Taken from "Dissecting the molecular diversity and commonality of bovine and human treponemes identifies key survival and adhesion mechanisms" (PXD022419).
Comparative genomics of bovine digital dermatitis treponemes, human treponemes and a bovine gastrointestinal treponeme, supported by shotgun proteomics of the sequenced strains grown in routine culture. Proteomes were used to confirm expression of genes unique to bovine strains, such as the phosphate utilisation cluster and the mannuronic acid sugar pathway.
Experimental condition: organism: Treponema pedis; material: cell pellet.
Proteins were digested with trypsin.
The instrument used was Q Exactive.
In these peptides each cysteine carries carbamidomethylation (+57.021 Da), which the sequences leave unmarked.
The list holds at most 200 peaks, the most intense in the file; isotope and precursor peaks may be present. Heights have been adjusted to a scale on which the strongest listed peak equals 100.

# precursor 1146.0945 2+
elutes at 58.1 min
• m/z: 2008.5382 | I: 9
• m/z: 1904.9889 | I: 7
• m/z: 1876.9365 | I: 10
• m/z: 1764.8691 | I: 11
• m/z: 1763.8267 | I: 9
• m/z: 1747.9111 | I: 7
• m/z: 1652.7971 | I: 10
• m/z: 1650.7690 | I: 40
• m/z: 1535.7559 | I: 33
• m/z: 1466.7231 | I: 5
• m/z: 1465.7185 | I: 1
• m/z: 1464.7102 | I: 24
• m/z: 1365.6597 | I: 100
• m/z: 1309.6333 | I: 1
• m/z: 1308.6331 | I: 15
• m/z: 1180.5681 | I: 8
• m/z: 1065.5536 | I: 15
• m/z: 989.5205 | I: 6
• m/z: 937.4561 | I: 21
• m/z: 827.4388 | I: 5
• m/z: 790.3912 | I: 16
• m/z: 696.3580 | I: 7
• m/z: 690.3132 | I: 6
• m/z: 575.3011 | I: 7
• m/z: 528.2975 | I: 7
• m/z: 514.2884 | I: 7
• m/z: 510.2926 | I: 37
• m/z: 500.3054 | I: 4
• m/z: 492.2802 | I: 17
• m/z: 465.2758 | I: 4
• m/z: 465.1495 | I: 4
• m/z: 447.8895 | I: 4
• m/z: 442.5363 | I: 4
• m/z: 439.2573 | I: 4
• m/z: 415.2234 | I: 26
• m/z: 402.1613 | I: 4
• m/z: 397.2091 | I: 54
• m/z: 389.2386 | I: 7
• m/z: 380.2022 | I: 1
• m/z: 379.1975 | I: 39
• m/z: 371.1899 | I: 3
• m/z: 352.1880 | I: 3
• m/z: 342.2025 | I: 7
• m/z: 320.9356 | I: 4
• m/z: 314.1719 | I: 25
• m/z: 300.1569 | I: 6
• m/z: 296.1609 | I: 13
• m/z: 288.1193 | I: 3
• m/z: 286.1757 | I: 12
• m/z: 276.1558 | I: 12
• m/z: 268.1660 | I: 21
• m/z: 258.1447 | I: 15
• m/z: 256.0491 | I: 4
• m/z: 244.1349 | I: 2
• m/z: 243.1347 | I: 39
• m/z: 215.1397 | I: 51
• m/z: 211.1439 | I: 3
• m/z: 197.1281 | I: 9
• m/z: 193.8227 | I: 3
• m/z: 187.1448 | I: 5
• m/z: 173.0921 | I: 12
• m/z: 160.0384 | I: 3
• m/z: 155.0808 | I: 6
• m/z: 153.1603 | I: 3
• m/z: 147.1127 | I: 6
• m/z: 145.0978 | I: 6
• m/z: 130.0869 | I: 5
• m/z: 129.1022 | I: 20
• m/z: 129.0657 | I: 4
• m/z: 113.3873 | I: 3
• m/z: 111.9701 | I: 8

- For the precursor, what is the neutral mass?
  Applying (m/z − 1.00728) × 2 yields 2290.174 Da.

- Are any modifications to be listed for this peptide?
  Modifications to report: none.

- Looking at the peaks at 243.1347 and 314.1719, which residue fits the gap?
  Measured gap 71.0372 versus residue mass 71.0371: a match to alanine (A).

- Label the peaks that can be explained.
  m/z 129.07: internal GA
m/z 129.10: y1-H2O
m/z 130.09: y1-NH3
m/z 145.10: internal AT-CO
m/z 147.11: y1
m/z 155.08: internal AT-H2O
m/z 173.09: internal AT
m/z 215.14: a2
m/z 243.13: b2
m/z 258.14: y2-H2O
m/z 276.16: y2
m/z 286.18: a3
m/z 288.12: internal TGE
m/z 296.16: b3-H2O
m/z 300.16: internal LDA
m/z 314.17: b3
m/z 342.20: internal LLD
m/z 389.24: y3
m/z 397.21: b4-H2O
m/z 402.16: internal NTGE
m/z 415.22: b4
m/z 500.31: a5
m/z 510.29: b5-H2O
m/z 528.30: b5
m/z 575.30: y5
m/z 790.39: y7
m/z 827.44: b8
m/z 937.46: y8
m/z 989.52: y19²⁺
m/z 1065.55: y9
m/z 1180.57: y10
m/z 1308.63: y12
m/z 1309.63: y12 iso1
m/z 1365.66: y13
m/z 1464.71: y14
m/z 1465.72: y14 iso1
m/z 1535.76: y15
m/z 1650.77: y16
m/z 1876.94: y18

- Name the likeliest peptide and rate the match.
  EIATLLDAVGGADKFNTGEIEK - 0.99

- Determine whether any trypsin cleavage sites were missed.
  n = 1; after K14.

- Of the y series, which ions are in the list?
  y1, y2, y3, y5, y7, y8, y9, y10, y12, y13, y14, y15, y16, y18 and y19.